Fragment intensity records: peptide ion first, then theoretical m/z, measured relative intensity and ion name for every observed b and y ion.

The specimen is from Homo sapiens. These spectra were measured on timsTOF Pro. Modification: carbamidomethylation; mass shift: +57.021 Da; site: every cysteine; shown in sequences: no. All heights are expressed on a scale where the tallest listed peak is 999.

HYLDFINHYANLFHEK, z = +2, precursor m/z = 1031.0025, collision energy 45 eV
301.130 705 b_2
787.410 405 y_6
858.447 405 y_7
1021.510 999 y_8
1158.569 222 y_9
1203.558 233 b_9
1272.612 366 y_10

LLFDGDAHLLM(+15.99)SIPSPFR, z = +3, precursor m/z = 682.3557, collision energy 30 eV
419.240 266 y_3
603.325 999 y_5
657.355 423 y_11^2+
716.409 320 y_6
778.898 423 y_14^2+
836.412 571 y_15^2+
869.415 350 b_8
909.946 507 y_16^2+
966.488 443 y_17^2+
982.499 389 b_9
1063.560 157 y_9
1313.703 394 y_11

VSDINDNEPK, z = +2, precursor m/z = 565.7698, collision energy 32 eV
529.262 379 b_5
602.278 427 y_5
716.321 942 y_6
829.405 999 y_7
944.432 854 y_8
1031.464 878 y_9

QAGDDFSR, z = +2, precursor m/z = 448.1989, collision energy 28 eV
262.151 755 y_2
409.219 658 y_3
524.246 189 y_4
634.247 439 b_6
639.273 816 y_5
696.295 999 y_6
721.279 189 b_7
767.332 323 y_7